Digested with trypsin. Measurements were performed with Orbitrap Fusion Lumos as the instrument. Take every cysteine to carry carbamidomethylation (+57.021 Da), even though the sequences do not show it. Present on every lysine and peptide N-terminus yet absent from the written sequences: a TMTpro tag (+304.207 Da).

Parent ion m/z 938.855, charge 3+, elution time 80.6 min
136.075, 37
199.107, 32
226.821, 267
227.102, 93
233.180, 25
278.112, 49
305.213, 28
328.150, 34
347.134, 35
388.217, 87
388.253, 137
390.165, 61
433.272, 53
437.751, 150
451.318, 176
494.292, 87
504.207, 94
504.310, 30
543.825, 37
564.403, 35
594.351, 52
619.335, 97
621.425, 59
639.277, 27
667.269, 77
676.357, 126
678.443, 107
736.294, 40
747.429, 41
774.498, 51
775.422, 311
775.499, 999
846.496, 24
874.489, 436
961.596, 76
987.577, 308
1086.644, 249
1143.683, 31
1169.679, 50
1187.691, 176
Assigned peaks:
- 775.499: y5
- 874.489: b6
- 775.422: b5
- 987.577: b7
- 1086.644: b8
- 451.318: y1
- 1187.691: b9
- 388.253: y5++
- 676.357: b4
- 678.443: y4
- 619.335: b3
- 504.207: internal PEYN
- 227.102: internal PE
- 667.269: internal PEYNY
- 961.596: y7
- 390.165: internal PEY
- 621.425: y3
- 433.272: b1
- 1169.679: b9-H2O
- 278.112: internal YN
- 747.429: a5
- 136.075: imm Y
- 564.403: y2
- 328.150: internal TPE
- 199.107: internal TP
- 504.310: b2
- 305.213: whole tag
- 846.496: a6
Candidates, best first:
#1 QADGVVIVTPEYNYSVPGGLK | high
Chemical formula: C116[13C]14H206N26[15N]4O38; Monoisotopic mass: 2813.5460 Da; Intensity explained: 82%; Cleavages seen: 15 of 20; Neutral mass: 2813.543 Da; Stretches of unproven order: P10-Y14, S15-V16